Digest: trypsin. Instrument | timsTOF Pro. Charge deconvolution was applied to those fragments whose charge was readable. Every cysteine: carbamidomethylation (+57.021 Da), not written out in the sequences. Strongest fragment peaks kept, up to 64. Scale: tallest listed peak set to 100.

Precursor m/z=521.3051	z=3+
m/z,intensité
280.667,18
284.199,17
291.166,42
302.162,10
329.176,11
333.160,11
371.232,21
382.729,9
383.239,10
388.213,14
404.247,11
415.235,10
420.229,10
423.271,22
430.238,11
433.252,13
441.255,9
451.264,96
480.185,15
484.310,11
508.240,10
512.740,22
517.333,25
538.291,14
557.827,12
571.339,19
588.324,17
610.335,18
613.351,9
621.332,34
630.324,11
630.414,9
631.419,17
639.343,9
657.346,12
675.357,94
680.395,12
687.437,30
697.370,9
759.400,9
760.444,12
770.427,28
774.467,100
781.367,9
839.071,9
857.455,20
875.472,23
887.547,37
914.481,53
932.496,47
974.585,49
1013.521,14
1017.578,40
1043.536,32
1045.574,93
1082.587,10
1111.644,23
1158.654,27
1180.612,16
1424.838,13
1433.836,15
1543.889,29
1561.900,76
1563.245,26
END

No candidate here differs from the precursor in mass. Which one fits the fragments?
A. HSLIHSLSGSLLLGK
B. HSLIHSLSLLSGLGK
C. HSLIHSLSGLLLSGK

Best fit: C

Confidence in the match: near certain, 99%
Peak annotations: y8 774.467 | b4 451.264 | b6 675.357 | b10 1045.574 | parent 1561.900 | b9-18 914.481 | y10 974.585 | b9 932.496 | y3 291.166 | a10 1017.578 | y9 887.547 | y7 687.437 | b7-18 770.427 | b11 1158.654 | y5 517.333 | y11 1111.644 | b8 875.472 | a4 423.271 | b8-18 857.455 | b5 588.324 | y14 1424.838 | b4-18 433.252 | b6-18 657.346 | y4 404.247 | b6-18(2+) 329.176 | y6 630.414